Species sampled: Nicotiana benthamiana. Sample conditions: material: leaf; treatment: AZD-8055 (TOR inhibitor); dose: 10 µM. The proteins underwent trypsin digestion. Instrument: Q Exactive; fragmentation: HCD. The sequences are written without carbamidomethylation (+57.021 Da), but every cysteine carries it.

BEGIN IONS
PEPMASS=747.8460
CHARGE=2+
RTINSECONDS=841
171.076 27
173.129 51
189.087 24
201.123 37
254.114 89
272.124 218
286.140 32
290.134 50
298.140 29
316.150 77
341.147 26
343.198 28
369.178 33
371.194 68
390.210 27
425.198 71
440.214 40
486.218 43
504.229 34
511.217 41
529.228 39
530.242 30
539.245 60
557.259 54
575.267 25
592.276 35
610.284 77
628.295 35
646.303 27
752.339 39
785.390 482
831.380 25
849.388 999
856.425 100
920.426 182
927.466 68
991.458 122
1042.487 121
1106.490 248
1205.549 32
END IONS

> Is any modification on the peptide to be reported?
Yes, the peptide bears oxidation on M12.

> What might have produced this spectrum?
STTVDAAPGSAM(ox)GTGR
P(correct): 0.99

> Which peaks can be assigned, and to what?
390.210 y4
752.339 y8
849.388 y9
425.198 y9²⁺
920.426 y10
991.458 y11
1106.490 y12
1205.549 y13
189.087 b2
290.134 b3
504.229 b5
575.267 b6
646.303 b7
785.390 y9-CH4SO
831.380 y9-H2O
856.425 y10-CH4SO
927.466 y11-CH4SO
1042.487 y12-CH4SO
171.076 b2-H2O
272.124 b3-H2O
371.194 b4-H2O
486.218 b5-H2O
557.259 b6-H2O
628.295 b7-H2O
173.129 internal-TV-CO
201.123 internal-TV
286.140 internal-VDA
298.140 internal-TVD-H2O
316.150 internal-TVD

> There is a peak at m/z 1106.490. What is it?
The signal at m/z 1106.490 corresponds to y12, namely the last 12 residues (DAAPGSAMGTGR), charge 1+.

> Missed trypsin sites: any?
No.

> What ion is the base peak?
m/z: 849.388 | Ion: y9 | Description: the last 9 residues (PGSAMGTGR), charge 1+

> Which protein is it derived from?
SH3 domain-containing protein C23A1.17-like (LOC104220000, A0A1U7VVU1, Nicotiana sylvestris), residues 320 to 335 (not unique: other genes encoding it, 1).